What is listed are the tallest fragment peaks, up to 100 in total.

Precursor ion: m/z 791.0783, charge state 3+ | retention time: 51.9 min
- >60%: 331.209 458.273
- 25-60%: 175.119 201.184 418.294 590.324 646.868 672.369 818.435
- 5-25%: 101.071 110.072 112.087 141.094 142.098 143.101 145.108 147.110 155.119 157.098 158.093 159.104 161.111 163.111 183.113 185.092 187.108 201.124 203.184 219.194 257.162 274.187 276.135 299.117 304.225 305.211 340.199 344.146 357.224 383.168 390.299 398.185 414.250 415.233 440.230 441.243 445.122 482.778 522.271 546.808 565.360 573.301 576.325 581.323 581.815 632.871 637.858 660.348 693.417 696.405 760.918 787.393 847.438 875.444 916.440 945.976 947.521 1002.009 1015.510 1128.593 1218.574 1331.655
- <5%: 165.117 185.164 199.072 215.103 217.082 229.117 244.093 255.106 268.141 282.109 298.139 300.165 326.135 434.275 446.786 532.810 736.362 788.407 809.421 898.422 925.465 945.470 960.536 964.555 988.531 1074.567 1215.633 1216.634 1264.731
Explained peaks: y1 +R (175.12) | y2 +V (274.19) | y4 +TM[+15.9949] (522.27) | y6 +VD (736.36) | b1 +[+304.2054]-I (418.29) | b2 +F (565.36) | b3 +Q (693.42) | b5 +RD (964.56) | b5²⁺ (482.78) | b6²⁺ +Q (546.81) | b7²⁺ +S (590.32) | b8²⁺ +L (646.87) | b9²⁺ +V (696.41) | b10²⁺ +E (760.92) | b11²⁺ +D (818.44) | b13²⁺ +VD (925.47) | y1-NH3 (158.09) | y2-NH3 (257.16) | y3-CH4SO (357.22) | y4-CH4SO (458.27) | y5-CH4SO (573.30) | y6-CH4SO (672.37) | y7-CH4SO (787.39) | y8-CH4SO (916.44) | y9-CH4SO (1015.51) | y10-CH4SO (1128.59) | y11-CH4SO (1215.63) | b5-NH3 (947.52) | b7-H2O²⁺ (581.32) | b7-NH3²⁺ (581.82) | b8-H2O²⁺ (637.86) | b11-H2O²⁺ (809.42) | a1 (390.30) | int(VED-H2O) (326.14) | int(VED) (344.15) | Imm-Q (101.07) | Imm-R-NH3 (112.09) | intact tag (305.21) | y7-CH4SO isotope (788.41) | y11-CH4SO isotope (1216.63)
Putative peptide: [+304.2054]-IFQRDQSLVEDVDTM[+15.9949]VR - almost certain
Modified residues: an iTRAQ 8-plex tag on the N-terminus and oxidation on M15
Calculated mass: 2370.2156 Da
Matched intensity: 56%
Measured neutral mass: 2370.213 Da
Order not shown by the fragments: R4-D5, V12-D13, T14-M15

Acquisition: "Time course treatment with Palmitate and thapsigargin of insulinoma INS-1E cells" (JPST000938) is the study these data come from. The specimen is from Rattus rattus. The sample: material: INS-1E insulinoma cells; strain: INS-1E. The proteins underwent trypsin digestion. Acquisition details: instrument LTQ Orbitrap Velos, fragmentation HCD.